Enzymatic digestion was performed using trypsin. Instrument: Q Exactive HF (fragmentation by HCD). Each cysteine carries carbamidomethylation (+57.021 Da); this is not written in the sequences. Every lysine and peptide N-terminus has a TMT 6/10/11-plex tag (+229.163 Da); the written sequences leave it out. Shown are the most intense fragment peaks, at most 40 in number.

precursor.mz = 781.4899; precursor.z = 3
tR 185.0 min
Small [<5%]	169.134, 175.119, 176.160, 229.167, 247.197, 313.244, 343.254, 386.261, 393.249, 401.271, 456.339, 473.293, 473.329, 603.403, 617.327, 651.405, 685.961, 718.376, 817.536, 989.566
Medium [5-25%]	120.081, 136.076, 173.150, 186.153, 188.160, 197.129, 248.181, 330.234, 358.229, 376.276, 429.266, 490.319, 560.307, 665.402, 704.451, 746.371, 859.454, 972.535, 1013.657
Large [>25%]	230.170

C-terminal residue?
Residue: lysine (K).

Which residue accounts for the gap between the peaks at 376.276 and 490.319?
Subtraction gives 114.043, which matches the residue mass of asparagine (N) (114.043).

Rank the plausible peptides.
{"QAMGELIKPVITINK": "very high"}

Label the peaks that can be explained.
internal PV-CO = 169.13 | internal PV = 197.13 | intact tag = 230.17 | a1 = 330.23 | b1 = 358.23 | y1 = 376.28 | a2 = 401.27 | b2 = 429.27 | y2-NH3 = 473.29 | y2 = 490.32 | b3 = 560.31 | y3 = 603.40 | b4 = 617.33 | b8++ = 665.40 | y8++ = 685.96 | y4 = 704.45 | a5 = 718.38 | b5 = 746.37 | y5 = 817.54 | b6 = 859.45 | b7 = 972.54 | y7 = 1013.66

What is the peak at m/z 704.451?
At m/z 704.451: y4, corresponding to the last 4 residues (TINK), charge 1+.

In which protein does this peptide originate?
Tr-type G domain-containing protein (EHUX00137_LOCUS26788, A0A6U8P4X7), residues 143 to 157; number of other genes with the same peptide: 1.

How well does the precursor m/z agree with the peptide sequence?
Theoretical m/z 781.4865; mass error +4.4 ppm.

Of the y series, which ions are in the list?
y1, y2, y3, y4, y5, y7 and y8.